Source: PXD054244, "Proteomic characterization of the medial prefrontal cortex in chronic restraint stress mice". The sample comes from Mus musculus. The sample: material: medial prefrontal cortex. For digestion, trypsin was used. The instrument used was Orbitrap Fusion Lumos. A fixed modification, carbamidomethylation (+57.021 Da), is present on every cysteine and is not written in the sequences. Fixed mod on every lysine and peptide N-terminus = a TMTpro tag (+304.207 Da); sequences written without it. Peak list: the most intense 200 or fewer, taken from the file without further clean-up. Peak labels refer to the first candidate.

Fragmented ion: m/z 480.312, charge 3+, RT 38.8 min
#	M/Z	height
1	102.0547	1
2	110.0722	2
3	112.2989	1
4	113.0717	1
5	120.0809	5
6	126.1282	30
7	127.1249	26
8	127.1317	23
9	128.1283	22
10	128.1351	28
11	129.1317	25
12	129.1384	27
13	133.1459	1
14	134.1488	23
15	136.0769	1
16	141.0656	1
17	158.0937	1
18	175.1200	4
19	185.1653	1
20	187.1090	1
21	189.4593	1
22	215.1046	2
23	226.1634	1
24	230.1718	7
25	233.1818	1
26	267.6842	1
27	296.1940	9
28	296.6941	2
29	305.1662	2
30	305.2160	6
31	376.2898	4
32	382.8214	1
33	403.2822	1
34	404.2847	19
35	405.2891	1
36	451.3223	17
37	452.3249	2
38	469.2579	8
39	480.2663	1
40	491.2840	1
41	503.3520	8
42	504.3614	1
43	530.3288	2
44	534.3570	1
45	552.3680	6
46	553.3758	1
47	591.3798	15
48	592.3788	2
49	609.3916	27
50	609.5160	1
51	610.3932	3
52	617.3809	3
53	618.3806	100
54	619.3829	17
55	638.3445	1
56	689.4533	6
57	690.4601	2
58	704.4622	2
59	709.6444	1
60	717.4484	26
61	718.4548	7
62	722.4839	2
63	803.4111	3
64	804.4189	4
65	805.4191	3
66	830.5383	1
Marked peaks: 451.3223 [y1], 226.1634 [y1++], 552.3680 [y2], 609.3916 [y3], 722.4839 [y4], 404.2847 [b1], 503.3520 [b2], 618.3806 [b3], 717.4484 [b4], 830.5383 [b5], 534.3570 [y2-H2O], 267.6842 [y2-H2O++], 591.3798 [y3-H2O], 296.1940 [y3-H2O++], 704.4622 [y4-H2O], 376.2898 [a1], 689.4533 [a4], 187.1090 [int VD-CO], 215.1046 [int VD], 305.2160 [cleaved tag], 126.1282 [tag reporter], 127.1249 [tag reporter], 127.1317 [tag reporter], 128.1283 [tag reporter], 128.1351 [tag reporter], 129.1317 [tag reporter], 129.1384 [tag reporter], 133.1459 [tag reporter], 134.1488 [tag reporter], 296.6941 [y3-H2O++ iso1], 405.2891 [b1 iso1], 452.3249 [y1 iso1], 553.3758 [y2 iso1], 592.3788 [y3-H2O iso1], 610.3932 [y3 iso1], 619.3829 [b3 iso1], 690.4601 [a4 iso1], 718.4548 [b4 iso1]
Sequence: VVDVIGTK 99%
Mods: only the fixed ones
Elemental formula: C53[13C]14H117N11[15N]4O18
Explained intensity: 89%
Cleavages seen: 7 of 7
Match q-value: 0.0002
Species: Mus musculus
Neutral mass: 1437.914 Da